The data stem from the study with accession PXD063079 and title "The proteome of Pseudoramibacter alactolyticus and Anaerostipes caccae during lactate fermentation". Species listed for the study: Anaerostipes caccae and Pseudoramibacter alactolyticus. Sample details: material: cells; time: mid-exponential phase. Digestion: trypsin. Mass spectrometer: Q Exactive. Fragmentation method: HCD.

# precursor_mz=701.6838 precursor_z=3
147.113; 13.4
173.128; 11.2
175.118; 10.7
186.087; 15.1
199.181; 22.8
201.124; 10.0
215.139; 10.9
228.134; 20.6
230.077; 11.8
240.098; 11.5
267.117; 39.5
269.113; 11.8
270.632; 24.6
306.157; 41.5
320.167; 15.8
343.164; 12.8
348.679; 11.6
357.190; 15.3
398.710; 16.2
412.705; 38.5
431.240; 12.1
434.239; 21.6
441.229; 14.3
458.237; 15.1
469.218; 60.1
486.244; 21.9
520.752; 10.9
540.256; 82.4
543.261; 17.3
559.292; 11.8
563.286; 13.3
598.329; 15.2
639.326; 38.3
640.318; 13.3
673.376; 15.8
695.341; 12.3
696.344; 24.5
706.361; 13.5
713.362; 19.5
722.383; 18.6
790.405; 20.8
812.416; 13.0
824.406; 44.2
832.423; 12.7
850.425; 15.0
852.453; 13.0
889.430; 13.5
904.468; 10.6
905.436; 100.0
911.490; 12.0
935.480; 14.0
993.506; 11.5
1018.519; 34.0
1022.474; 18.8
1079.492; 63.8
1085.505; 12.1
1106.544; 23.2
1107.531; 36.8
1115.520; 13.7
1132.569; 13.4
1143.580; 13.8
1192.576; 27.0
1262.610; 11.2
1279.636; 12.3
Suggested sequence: EQGIDGLVVIGGDGSFQGAQR (0.90)
Modifications: none; Monoisotopic mass: 2102.0392 Da; Precursor mass error: -4.6 ppm; Share of listed intensity explained: 29%; Backbone bonds with an ion: 10 of 20; Residues whose order the peaks leave open: E1-L7, G12-D13, G14-S15, G18-Q20
Peak annotations: {"y1+": 175.118, "internal-IGG": 228.134, "internal-GGD": 230.077, "b2-H2O+": 240.098, "internal-GIDG": 343.164, "y3-NH3+": 357.190, "y4+": 431.240, "y11++": 540.256, "y5+": 559.292, "b7-H2O+": 695.341, "y6+": 706.361, "b7+": 713.362, "b8+": 812.416, "y8-H2O+": 832.423, "y8+": 850.425, "b9+": 911.490, "y10+": 1022.474, "y11+": 1079.492, "y12+": 1192.576}